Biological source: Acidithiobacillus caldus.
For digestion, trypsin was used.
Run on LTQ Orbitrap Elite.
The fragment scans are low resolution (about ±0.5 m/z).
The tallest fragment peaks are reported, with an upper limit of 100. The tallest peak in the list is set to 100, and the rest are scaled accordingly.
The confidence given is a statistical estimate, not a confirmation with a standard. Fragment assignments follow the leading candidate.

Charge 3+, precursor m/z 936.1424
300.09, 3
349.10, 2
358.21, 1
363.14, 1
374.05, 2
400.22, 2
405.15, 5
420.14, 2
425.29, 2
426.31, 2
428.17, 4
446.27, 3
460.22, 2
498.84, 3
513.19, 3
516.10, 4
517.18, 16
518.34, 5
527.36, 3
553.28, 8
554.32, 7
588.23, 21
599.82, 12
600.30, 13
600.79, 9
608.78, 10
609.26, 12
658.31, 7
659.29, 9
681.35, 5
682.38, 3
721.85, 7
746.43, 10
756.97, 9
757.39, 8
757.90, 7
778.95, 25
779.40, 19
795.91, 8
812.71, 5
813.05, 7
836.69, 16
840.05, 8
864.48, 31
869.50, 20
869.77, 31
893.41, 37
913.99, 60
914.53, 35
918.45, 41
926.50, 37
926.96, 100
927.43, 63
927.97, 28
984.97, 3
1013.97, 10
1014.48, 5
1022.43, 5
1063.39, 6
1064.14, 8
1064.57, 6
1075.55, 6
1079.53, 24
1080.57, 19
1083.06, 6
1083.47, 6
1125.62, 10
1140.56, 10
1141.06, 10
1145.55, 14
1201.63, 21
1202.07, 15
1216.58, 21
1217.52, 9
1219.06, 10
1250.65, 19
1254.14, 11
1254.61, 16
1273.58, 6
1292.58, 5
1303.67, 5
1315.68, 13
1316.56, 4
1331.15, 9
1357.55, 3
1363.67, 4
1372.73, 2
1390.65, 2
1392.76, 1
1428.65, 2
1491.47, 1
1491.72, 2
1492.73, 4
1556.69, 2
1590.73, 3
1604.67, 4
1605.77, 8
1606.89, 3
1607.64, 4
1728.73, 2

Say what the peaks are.
y4 (405.15) | y6 +YI (681.35) | y10 (1079.53) | y11 +H (1216.58) | y11(2+) (608.78) | y12 +V (1315.68) | y12(2+) (658.31) | y14(2+) +IQ (778.95) | y19(2+) (1083.06) | y20(2+) +D (1141.06) | y22(2+) +GV (1219.06) | y23(2+) +A (1254.61) | y24(2+) +V (1303.67) | y24(3+) (869.77) | b5 (428.17) | b6 +V (527.36) | b12 (1250.65) | b13 +I (1363.67) | b14 +Q (1491.72) | b14(2+) (746.43) | b15 +V (1590.73) | b15(2+) (795.91) | b16(2+) +H (864.48) | b19(2+) +GNQ (1013.97) | b21(2+) +VY (1145.55) | b22(2+) +I (1201.63) | b24(2+) +SG (1273.58) | b25(2+) +N (1331.15) | y15(2+) or y23(3+) (836.69) | y16(2+) or b17(2+) (893.41) | y10 13C (1080.57) | y11 13C (1217.52) | y12 13C (1316.56)

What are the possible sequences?
AEVAGVDKDHLDIQVHGNQVYISGNK
Chance of being right: 0.99

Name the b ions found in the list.
b5, b6, b12, b13, b14, b15, b16, b19, b21, b22, b24 and b25.

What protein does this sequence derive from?
Heat-shock protein Hsp20 (BAE27_12030, A0A1E7YSW6), residues 60 to 85.

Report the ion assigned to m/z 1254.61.
The peak at m/z 1254.61 is y23(2+): the last 23 residues (AGVDKDHLDIQVHGNQVYISGNK), charge 2+.

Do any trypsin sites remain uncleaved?
1 (after K8).